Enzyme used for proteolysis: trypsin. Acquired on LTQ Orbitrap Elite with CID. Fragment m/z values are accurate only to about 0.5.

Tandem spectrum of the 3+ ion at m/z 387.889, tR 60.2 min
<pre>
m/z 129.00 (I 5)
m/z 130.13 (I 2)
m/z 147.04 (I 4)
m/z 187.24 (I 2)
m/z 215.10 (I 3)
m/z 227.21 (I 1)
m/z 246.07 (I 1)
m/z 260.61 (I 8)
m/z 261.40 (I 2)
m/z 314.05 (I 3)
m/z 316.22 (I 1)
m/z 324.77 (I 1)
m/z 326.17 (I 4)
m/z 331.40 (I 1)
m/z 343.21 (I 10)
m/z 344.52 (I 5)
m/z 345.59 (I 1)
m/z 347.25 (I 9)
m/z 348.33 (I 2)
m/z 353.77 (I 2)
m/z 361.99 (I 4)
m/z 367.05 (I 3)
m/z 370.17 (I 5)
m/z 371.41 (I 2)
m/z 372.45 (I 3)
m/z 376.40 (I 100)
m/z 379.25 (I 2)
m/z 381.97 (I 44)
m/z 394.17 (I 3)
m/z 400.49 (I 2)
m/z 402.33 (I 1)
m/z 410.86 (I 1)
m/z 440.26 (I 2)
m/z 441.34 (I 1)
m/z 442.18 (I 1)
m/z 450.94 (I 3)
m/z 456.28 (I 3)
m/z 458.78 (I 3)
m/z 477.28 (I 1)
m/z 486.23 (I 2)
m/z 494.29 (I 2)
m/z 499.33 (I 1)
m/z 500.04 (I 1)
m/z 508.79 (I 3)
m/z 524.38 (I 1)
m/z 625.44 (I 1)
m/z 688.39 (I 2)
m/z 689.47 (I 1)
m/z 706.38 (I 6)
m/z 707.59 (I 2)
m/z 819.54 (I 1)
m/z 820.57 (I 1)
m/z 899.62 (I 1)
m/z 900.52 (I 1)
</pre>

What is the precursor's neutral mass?
It is 1160.645 Da, since (m/z − 1.00728) × 3 gives that value.

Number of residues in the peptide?
10 residues in total.

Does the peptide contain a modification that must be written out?
No, none to report.

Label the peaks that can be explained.
147.04 (y1+ +K) | 343.21 (y6++) | 361.99 (b3+ +EMT) | 458.78 (b8++) | 129.00 (y1-H2O+) | 456.28 (y4-NH3+) | 381.97 (prec-H2O+++)

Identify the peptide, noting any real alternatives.
EMTDVLKVVK (confident, 99%)

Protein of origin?
Transcription elongation factor SPT5 (SUPT5H, O00267), residues 259 to 268.

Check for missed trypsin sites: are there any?
1 missed, following K7.

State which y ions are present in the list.
y1 and y6.

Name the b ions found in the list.
b3 and b8.